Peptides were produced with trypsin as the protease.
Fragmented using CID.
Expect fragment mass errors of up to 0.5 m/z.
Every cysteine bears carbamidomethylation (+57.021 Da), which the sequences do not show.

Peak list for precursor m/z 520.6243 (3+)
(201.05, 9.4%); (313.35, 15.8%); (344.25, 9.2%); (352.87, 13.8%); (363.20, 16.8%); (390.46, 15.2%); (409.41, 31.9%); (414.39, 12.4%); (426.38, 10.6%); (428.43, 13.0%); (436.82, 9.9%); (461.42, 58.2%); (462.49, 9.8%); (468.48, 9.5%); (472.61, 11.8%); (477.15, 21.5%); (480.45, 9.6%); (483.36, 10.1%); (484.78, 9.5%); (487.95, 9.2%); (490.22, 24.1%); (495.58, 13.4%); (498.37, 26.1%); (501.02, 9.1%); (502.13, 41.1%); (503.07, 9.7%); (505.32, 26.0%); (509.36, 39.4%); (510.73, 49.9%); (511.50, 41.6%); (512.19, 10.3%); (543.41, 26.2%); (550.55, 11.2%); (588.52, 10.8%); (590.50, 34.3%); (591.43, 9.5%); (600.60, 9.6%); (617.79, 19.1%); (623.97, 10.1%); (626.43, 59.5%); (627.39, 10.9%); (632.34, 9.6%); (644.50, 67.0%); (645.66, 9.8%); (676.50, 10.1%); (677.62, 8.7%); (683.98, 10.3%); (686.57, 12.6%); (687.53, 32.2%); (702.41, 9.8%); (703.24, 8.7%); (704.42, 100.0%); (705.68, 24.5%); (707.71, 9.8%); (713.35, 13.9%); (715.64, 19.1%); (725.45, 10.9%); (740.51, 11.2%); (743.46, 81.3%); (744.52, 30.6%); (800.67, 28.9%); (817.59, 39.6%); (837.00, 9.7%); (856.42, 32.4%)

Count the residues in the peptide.
14 residues in total.

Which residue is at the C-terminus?
Arginine [R].

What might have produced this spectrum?
RGSIETVLNEASKR
Posterior probability: 0.99
Lower-ranked matches: none found

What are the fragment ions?
390.46 = y3, 461.42 = y4, 590.50 = y5, 704.42 = y6, 817.59 = y7, 409.41 = y7²⁺, 509.36 = y9²⁺, 702.41 = y13²⁺, 414.39 = b4, 543.41 = b5, 644.50 = b6, 743.46 = b7, 550.55 = b10²⁺, 626.43 = b6-H2O, 462.49 = y4 M+1, 591.43 = y5 M+1, 645.66 = b6 M+1, 744.52 = b7 M+1

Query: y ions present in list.
y3, y4, y5, y6, y7, y9 and y13.

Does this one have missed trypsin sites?
After R1 and K13; 2 in total.

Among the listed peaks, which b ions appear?
b4, b5, b6, b7 and b10.

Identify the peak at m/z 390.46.
What appears at m/z 390.46 is y3, namely the last 3 residues (SKR), charge 1+.